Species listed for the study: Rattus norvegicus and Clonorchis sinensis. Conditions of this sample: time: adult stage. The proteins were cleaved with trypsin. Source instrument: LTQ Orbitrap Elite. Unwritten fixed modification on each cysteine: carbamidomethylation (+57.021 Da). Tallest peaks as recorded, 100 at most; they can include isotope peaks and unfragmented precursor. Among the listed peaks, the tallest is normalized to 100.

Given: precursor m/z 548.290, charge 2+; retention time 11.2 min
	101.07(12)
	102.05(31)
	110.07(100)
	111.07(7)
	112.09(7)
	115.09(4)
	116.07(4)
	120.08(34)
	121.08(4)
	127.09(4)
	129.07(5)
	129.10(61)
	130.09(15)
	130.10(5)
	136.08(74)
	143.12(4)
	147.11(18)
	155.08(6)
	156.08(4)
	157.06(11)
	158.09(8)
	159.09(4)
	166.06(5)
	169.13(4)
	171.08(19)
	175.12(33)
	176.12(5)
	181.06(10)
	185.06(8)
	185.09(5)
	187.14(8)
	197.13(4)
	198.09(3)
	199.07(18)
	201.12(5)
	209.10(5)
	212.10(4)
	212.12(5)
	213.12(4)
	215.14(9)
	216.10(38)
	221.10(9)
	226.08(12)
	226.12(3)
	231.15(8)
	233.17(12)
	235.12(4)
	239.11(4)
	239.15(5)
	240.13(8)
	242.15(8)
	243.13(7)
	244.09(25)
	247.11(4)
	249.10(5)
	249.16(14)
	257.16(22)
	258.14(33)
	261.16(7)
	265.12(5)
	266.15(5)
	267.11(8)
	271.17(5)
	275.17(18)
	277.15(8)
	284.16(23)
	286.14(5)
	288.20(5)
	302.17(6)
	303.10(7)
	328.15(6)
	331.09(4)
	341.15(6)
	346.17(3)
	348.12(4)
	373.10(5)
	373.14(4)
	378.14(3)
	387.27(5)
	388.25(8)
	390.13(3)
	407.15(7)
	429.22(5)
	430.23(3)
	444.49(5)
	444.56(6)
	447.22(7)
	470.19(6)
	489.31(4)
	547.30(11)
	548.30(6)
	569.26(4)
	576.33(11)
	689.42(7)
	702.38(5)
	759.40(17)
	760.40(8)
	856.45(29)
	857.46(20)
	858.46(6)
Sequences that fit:
  NEYLSTIQK (99%)
Modified residues: none; Calculated mass: 1094.5608 Da; Matched intensity: 39%; Observed mass: 1094.565 Da
Explained peaks: 147.11 [y1], 275.17 [y2], 388.25 [y3], 489.31 [y4], 576.33 [y5], 689.42 [y6], 244.09 [b2], 407.15 [b3], 129.10 [y1-18], 130.09 [y1-17], 257.16 [y2-18], 258.14 [y2-17], 226.08 [b2-18], 390.13 [b3-17], 216.10 [a2], 284.16 [internal-LST-18], 302.17 [internal-LST], 430.23 [internal-STIQ], 101.07 [Imm-Q], 102.05 [Imm-E], 136.08 [Imm-Y], 130.10 [y1-18+i]